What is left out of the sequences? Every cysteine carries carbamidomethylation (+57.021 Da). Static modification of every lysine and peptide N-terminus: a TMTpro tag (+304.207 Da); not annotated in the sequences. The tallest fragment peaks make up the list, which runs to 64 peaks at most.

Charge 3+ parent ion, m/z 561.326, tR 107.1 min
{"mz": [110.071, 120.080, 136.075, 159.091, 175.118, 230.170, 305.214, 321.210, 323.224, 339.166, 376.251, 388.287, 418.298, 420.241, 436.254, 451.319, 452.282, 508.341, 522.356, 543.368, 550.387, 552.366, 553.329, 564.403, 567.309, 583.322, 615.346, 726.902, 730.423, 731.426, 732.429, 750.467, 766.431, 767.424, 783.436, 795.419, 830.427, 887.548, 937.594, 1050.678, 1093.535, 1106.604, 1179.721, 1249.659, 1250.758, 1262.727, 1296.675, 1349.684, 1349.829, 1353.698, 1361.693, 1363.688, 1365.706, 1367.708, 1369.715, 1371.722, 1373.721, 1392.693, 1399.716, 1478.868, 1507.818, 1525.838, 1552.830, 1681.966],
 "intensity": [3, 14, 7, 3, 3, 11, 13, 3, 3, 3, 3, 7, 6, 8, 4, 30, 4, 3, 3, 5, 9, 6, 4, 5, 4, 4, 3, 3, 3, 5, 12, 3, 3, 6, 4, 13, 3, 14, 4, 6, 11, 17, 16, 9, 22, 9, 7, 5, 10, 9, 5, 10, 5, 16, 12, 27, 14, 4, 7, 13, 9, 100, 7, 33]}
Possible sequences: no confident match
Observed mass: 1680.956 Da

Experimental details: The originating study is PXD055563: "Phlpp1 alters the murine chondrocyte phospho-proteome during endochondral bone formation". Taxon: Mus musculus. The proteins were cleaved with trypsin. The instrument used was Orbitrap Fusion Lumos.